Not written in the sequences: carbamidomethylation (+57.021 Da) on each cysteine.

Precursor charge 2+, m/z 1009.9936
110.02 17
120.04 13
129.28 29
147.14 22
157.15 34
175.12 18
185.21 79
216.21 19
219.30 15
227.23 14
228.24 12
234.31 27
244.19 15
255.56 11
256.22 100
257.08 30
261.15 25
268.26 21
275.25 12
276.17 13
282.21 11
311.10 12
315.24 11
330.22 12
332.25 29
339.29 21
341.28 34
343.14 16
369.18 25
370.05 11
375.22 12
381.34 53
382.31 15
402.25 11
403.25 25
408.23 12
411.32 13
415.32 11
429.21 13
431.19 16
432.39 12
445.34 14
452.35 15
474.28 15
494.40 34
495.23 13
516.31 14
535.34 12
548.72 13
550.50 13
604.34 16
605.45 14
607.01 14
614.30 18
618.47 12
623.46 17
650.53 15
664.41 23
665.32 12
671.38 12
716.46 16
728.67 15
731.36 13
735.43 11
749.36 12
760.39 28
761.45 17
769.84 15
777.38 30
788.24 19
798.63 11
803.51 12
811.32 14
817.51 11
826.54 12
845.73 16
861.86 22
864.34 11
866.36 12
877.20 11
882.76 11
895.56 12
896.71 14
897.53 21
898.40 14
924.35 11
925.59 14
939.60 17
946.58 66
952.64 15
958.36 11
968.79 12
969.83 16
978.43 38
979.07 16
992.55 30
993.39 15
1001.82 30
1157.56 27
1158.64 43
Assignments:
m/z 147.14: y1+
m/z 234.31: y2+
m/z 381.34: y3+
m/z 494.40: y4+
m/z 623.46: y5+
m/z 760.39: y6+
m/z 897.53: y7+
m/z 1157.56: y9+
m/z 185.21: b2+
m/z 256.22: b3+
m/z 369.18: b4+
m/z 516.31: b5+
m/z 216.21: y2-H2O+
m/z 157.15: a2+
m/z 341.28: a4+
m/z 110.02: H immonium
m/z 120.04: F immonium
m/z 382.31: y3+ isotope
m/z 495.23: y4+ isotope
m/z 761.45: y6+ isotope
m/z 898.40: y7+ isotope
Putative peptide: LAALM(ox)AQM(ox)PYHHEIFSK 99%
Modified residues: oxidation on M5 and oxidation on M8; Intensity explained: 32%; Cleavages seen: 12 of 16; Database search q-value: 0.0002; Neutral mass: 2017.973 Da

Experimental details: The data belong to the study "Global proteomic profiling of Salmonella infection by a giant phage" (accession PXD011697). In terms of species, the sample is from Salmonella phage SPN3US. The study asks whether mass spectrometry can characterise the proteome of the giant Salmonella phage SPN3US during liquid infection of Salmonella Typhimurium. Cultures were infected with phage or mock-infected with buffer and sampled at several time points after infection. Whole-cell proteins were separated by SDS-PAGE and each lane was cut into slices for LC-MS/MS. Sample conditions: material: cells; medium: M9CA medium with glucose. The enzyme used for digestion was trypsin. Source instrument: Orbitrap Fusion Lumos. Low-resolution MS/MS; allow 0.5 m/z on fragment masses.